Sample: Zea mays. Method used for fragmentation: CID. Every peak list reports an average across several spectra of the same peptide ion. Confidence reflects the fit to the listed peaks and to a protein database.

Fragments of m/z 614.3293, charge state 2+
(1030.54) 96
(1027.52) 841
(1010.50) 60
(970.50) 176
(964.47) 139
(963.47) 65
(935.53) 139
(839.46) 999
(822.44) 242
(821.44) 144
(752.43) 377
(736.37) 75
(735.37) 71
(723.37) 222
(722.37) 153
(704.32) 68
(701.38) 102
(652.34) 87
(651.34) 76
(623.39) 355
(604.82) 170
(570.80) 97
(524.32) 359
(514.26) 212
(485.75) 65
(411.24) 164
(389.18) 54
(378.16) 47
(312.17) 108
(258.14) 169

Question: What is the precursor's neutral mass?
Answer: 1226.644 Da = 2 × (m/z − 1.00728).

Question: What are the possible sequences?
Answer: SLGMSEVLVHR [99%]

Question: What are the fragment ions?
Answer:
839.46: y7
1027.52: y9
752.43: y6
524.32: y4
623.39: y5
514.26: y9^2
970.50: y8
258.14: b3
411.24: y3
821.44: y7-H2O
312.17: y2
570.80: y10^2
704.32: b7
485.75: y8^2
1010.50: y9-NH3
389.18: b4

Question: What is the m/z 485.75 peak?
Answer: m/z 485.75 corresponds to y8^2, i.e. the last 8 residues (MSEVLVHR), charge 2+.

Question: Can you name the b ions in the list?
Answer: b3, b4 and b7.

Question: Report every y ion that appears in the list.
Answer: y2, y3, y4, y5, y6, y7, y8, y9 and y10.